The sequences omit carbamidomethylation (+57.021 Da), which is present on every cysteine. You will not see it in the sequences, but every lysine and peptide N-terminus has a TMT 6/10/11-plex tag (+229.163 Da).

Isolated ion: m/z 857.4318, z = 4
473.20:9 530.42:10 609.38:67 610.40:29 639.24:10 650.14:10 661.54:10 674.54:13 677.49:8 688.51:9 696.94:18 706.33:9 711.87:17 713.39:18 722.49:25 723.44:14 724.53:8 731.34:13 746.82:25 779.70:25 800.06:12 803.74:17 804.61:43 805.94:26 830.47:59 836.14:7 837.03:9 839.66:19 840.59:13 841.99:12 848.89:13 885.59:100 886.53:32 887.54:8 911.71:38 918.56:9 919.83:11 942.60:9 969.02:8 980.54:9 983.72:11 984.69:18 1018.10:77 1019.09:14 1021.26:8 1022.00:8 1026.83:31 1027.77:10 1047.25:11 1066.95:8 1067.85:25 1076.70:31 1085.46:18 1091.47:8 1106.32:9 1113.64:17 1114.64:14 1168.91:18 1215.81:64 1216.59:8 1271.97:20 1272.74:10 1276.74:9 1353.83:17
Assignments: y5 = 609.38 | y6 +L = 722.49 | y7 +Y = 885.59 | y9 +DI = 1113.64 | y10 +Y = 1276.74 | y18²⁺ = 1018.10 | b7 = 980.54 | b10²⁺ +GFH = 661.54 | b18²⁺ = 1026.83 | b22²⁺ = 1271.97 | b11²⁺ or y19-H2O³⁺ = 696.94 | y5 M+1 = 610.40 | y6 M+1 = 723.44 | y7 M+1 = 886.53 | y9 M+1 = 1114.64
Candidate: VIYGSCAGFHAVDVDSGSVYDIYLPTHVR (confidence 90%)
Modified residues: only the fixed ones
Chemical formula: C152[13C]4H233N38[15N]O46S
Theoretical neutral mass: 3425.6917 Da
Error: +1.9 ppm
Share of listed intensity explained: 37%
Precursor neutral mass: 3425.698 Da
Order taken from the database: V1-A7, G8-H10, V12-S18, D21-I22, P25-R29

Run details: Taxon: Homo sapiens. Experimental condition: run type: fraction series; strain: Jurkat; material: cells; health: T-cell acute lymphoblastic leukemia cell line; time: 4 hours; tmt channels: vehicle (DMSO) x3, ALV1 1 µM, ALV2 1 µM; fraction: 9. The digesting enzyme was trypsin. Setup: Orbitrap Fusion Lumos, CID. Fragments were measured at unit resolution, so match them within 0.5 m/z.